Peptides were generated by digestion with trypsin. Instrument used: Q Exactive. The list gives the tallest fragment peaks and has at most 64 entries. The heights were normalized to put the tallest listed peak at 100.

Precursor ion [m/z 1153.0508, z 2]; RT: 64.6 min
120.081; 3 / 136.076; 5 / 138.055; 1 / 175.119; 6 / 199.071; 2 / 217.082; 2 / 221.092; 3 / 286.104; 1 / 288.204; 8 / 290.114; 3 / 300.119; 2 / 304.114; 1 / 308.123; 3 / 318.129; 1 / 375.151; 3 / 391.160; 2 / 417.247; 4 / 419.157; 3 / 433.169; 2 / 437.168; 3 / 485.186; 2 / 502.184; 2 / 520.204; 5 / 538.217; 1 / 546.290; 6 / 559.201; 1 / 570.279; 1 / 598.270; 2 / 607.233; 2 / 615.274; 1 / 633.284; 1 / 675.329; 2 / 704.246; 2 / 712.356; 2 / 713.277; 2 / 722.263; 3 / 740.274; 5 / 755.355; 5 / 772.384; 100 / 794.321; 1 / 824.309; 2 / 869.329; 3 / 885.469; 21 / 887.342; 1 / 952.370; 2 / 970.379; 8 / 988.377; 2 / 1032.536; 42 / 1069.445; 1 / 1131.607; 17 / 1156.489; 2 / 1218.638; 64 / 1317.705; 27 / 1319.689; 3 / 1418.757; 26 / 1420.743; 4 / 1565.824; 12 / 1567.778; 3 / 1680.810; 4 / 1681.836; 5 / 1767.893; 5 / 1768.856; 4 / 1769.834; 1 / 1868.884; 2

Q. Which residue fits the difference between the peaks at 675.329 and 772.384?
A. The spacing comes out at 97.055. That corresponds to proline (P), residue mass 97.053.

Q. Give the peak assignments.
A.
ion	m/z
y1 +R	175.119
y2 +L	288.204
y3 +E	417.247
y4 +E	546.290
y5 +E	675.329
y6 +P	772.384
y7 +I	885.469
y8 +F	1032.536
y9 +V	1131.607
y10 +S	1218.638
y11 +V	1317.705
y12 +T	1418.757
y13 +F	1565.824
y15 +SD	1767.893
b2 +YG	221.092
b3 +S	308.123
b4 +E	437.168
b5 +T	538.217
b7 +SD	740.274
b8 +F	887.342
y6-NH3	755.355
b3-H2O	290.114
b4-H2O	419.157
b5-H2O	520.204
b6-H2O	607.233
b7-H2O	722.263
b8-H2O	869.329
b9-H2O	970.379
b10-H2O	1069.445
b11-H2O	1156.489
internal SE-H2O	199.071
internal SE	217.082
internal TSD-H2O	286.104
internal SET-H2O	300.119
internal TSD	304.114
internal SET	318.129
internal GSET	375.151
internal PEEE	485.186
internal PEEEL	598.270
imm. F	120.081
imm. Y	136.076

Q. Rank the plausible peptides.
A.
#1 YGSETSDFTVSVFIPEEELR: 0.99

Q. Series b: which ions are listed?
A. b2, b3, b4, b5, b7 and b8.

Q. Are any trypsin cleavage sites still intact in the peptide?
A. No site was missed.

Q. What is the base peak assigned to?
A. m/z 772.384 is y6: the last 6 residues (PEEELR), charge 1+.